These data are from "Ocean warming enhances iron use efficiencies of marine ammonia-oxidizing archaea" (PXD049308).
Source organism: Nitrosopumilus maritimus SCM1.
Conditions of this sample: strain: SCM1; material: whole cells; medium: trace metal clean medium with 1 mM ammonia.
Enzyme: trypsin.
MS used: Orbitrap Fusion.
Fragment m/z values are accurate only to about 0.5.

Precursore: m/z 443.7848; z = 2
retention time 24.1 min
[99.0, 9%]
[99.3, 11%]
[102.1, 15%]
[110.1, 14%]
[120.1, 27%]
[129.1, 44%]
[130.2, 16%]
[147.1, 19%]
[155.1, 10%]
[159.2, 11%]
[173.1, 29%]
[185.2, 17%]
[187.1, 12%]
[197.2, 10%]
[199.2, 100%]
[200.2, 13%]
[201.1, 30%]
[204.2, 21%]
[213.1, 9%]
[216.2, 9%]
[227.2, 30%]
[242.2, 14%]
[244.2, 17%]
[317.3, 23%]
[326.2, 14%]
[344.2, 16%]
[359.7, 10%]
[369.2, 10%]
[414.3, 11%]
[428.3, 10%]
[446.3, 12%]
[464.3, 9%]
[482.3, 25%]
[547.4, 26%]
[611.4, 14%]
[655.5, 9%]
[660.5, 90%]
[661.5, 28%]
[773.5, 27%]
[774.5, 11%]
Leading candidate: IILTELGK
Confidence in the match: 99%
Error: +1.7 ppm | Share of listed intensity explained: 56% | Cleavages seen: 7 of 7 | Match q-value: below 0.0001 | From protein: GAF sensor protein (Nmar_1695, A9A2R4) | Taxon: Nitrosopumilus maritimus | Neutral mass: 885.555 Da | Order not shown by the fragments: none
Ion assignments: a2 at 199.2, y6 at 660.5, y1-H2O at 129.1, b2 at 227.2, y6 M+1 at 661.5, y7 at 773.5, y5 at 547.4, y3 at 317.3, y2 at 204.2, y1 at 147.1, y2-NH3 at 187.1, y4 at 446.3, y7 M+1 at 774.5, y4-H2O at 428.3, a6 at 655.5